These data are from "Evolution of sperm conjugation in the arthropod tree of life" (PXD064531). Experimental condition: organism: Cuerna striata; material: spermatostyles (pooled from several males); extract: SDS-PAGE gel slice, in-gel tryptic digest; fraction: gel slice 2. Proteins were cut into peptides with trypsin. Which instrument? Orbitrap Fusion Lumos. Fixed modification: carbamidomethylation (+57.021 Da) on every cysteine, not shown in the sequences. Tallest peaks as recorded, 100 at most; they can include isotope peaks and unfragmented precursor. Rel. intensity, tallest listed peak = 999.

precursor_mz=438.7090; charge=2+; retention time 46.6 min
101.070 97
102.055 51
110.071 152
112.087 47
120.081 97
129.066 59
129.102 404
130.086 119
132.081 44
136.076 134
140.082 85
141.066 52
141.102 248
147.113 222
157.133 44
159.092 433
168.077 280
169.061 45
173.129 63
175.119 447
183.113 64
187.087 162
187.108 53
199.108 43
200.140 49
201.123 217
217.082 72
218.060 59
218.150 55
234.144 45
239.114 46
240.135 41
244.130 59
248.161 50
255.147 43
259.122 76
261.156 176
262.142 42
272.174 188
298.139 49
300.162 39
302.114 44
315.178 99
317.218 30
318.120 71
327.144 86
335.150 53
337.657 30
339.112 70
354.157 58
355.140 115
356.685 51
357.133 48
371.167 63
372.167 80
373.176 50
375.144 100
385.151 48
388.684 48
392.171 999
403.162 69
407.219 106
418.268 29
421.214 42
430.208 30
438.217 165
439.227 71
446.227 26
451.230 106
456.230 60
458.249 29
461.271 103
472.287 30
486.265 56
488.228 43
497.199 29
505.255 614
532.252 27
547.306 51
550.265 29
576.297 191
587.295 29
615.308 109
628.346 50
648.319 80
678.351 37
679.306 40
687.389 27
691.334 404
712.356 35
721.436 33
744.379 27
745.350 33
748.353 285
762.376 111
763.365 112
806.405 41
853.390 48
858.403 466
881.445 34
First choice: QGWIGCR
ID confidence: confident
Modified residues: only the fixed ones; Molecular formula: C37H57N13O10S; Precursor mass error: -4.3 ppm; Share of listed intensity explained: 39%; Cleavages seen: 6 of 6; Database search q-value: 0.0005; Precursor neutral mass: 875.403 Da
Ion assignments: 101.070 a1 | 112.087 R-NH3 immonium | 159.092 W immonium | 168.077 b2-H2O | 169.061 b2-NH3 | 175.119 y1 | 318.120 y2-NH3 | 335.150 y2 | 337.657 y5-NH3^2 | 354.157 b3-H2O | 355.140 b3-NH3 | 372.167 b3 | 375.144 y3-NH3 | 392.171 y3 | 488.228 y4-NH3 | 505.255 y4 | 691.334 y5 | 748.353 y6